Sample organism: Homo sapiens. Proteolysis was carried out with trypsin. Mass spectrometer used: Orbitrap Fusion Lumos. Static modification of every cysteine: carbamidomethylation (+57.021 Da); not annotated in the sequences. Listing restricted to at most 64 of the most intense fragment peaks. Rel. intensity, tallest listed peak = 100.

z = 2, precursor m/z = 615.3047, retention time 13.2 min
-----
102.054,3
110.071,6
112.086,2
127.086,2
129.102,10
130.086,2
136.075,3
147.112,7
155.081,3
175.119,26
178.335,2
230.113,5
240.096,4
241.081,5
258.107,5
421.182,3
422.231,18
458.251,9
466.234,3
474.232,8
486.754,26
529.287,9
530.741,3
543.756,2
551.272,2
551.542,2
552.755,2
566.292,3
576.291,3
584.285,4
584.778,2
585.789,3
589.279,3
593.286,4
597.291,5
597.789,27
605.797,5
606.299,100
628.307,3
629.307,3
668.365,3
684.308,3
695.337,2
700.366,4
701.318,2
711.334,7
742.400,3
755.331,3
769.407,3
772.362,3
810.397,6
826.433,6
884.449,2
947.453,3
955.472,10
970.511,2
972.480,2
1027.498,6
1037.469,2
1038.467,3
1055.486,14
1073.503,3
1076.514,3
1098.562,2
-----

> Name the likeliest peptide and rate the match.
QEEGTRAPWR
Assignment confidence: 99%

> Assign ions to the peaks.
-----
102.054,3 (imm. E)
110.071,6 (n/a)
112.086,2 (imm. R-NH3)
127.086,2 (n/a)
129.102,10 (n/a)
130.086,2 (n/a)
136.075,3 (n/a)
147.112,7 (n/a)
155.081,3 (n/a)
175.119,26 (y1)
178.335,2 (n/a)
230.113,5 (a2)
240.096,4 (b2-H2O)
241.081,5 (b2-NH3)
258.107,5 (b2)
421.182,3 (n/a)
422.231,18 (y7++)
458.251,9 (y3)
466.234,3 (n/a)
474.232,8 (n/a)
486.754,26 (y8++)
529.287,9 (y4)
530.741,3 (n/a)
543.756,2 (n/a)
551.272,2 (y9++)
551.542,2 (n/a)
552.755,2 (n/a)
566.292,3 (n/a)
576.291,3 (n/a)
584.285,4 (n/a)
584.778,2 (n/a)
585.789,3 (n/a)
589.279,3 (n/a)
593.286,4 (n/a)
597.291,5 (n/a)
597.789,27 (n/a)
605.797,5 (n/a)
606.299,100 (precursor-H2O++)
628.307,3 (n/a)
629.307,3 (n/a)
668.365,3 (y5-NH3)
684.308,3 (n/a)
695.337,2 (n/a)
700.366,4 (n/a)
701.318,2 (b6)
711.334,7 (n/a)
742.400,3 (n/a)
755.331,3 (b7-NH3)
769.407,3 (y6-NH3)
772.362,3 (b7)
810.397,6 (n/a)
826.433,6 (y7-NH3)
884.449,2 (n/a)
947.453,3 (n/a)
955.472,10 (y8-NH3)
970.511,2 (n/a)
972.480,2 (n/a)
1027.498,6 (a9)
1037.469,2 (b9-H2O)
1038.467,3 (b9-NH3)
1055.486,14 (b9)
1073.503,3 (n/a)
1076.514,3 (n/a)
1098.562,2 (n/a)
-----

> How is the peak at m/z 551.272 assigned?
That peak, m/z 551.272, is y9++: the last 9 residues (EEGTRAPWR), charge 2+.

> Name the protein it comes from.
Testis-specific H1 histone (H1-7, Q75WM6), residues 137 to 146.